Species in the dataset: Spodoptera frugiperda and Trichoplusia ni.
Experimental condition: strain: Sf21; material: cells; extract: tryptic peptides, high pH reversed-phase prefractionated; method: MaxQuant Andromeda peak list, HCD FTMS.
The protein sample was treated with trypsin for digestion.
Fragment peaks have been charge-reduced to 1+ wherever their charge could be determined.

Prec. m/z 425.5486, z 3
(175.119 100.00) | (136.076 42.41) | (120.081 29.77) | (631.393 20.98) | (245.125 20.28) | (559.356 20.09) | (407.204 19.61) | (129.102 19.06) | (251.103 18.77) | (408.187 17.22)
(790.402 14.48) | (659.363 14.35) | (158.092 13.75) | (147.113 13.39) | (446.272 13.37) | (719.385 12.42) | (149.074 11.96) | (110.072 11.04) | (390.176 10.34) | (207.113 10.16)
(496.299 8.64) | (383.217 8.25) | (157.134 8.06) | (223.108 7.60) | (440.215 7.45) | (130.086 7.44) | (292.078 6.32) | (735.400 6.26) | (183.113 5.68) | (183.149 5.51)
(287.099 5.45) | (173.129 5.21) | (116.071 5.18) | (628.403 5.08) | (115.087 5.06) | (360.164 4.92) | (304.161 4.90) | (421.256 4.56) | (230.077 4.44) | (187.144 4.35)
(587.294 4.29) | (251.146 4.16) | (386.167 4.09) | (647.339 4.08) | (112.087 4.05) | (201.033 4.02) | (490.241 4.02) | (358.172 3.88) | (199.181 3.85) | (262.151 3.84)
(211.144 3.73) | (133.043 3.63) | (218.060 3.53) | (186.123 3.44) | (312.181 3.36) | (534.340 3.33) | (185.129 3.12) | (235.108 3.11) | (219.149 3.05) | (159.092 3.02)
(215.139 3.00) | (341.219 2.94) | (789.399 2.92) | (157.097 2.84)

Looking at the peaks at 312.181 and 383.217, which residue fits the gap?
The two peaks differ by 71.036; this matches alanine (A), residue mass 71.037.

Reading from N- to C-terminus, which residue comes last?
Arginine, R.

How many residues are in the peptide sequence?
Peptide length = 11 residues.

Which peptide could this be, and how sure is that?
VGDNVMYLAHR (confidence 99%)

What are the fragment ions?
110.072 -> imm H, 112.087 -> imm R-17, 129.102 -> a2, 136.076 -> imm Y, 157.097 -> b2, 158.092 -> y1-17, 175.119 -> y1, 287.099 -> internal-GDN, 312.181 -> y2, 358.172 -> a4, 383.217 -> y3, 386.167 -> b4, 496.299 -> y4, 659.363 -> y5, 790.402 -> y6

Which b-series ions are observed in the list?
b2 and b4.

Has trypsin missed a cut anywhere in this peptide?
Zero.

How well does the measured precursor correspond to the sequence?
Using the theoretical m/z of 425.5485, one obtains an error of +0.2 ppm.